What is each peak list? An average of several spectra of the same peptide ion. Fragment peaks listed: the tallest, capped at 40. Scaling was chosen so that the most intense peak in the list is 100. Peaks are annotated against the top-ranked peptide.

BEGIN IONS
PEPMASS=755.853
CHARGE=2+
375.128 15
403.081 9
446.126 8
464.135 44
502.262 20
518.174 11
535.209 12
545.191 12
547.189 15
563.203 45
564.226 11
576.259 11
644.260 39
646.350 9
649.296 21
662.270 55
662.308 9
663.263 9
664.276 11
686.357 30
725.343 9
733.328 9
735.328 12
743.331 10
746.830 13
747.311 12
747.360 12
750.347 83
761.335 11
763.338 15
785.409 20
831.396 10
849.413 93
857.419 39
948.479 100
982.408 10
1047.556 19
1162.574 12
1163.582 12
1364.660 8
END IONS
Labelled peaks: 375.128 internal C(cam)DV | 446.126 b4-H2O | 464.135 b4 | 502.262 y4 | 535.209 a5 | 545.191 b5-H2O | 563.203 b5 | 644.260 b6-H2O | 649.296 y5 | 662.270 b6 | 663.263 b6 iso1 | 686.357 y6-CH4SO | 733.328 y6-NH3 | 743.331 b7-H2O | 746.830 prec-H2O++ | 750.347 y6 | 761.335 b7 | 785.409 y7-CH4SO | 831.396 y7-H2O | 849.413 y7 | 948.479 y8 | 1047.556 y9 | 1162.574 y10 | 1163.582 y10 iso1
Proposed peptide: STC(cam)DVVVTM(ox)QAQR
P(correct): 0.99
Elemental formula: C59H103N19O23S2; Calculated mass: 1509.6916 Da; Matched intensity: 78%; Bonds covered: 7 of 12; Order not fixed by the main ion series: S1-C3, Q10-R13

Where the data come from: The sample originates from Zea mays. Ions fragmented via CID.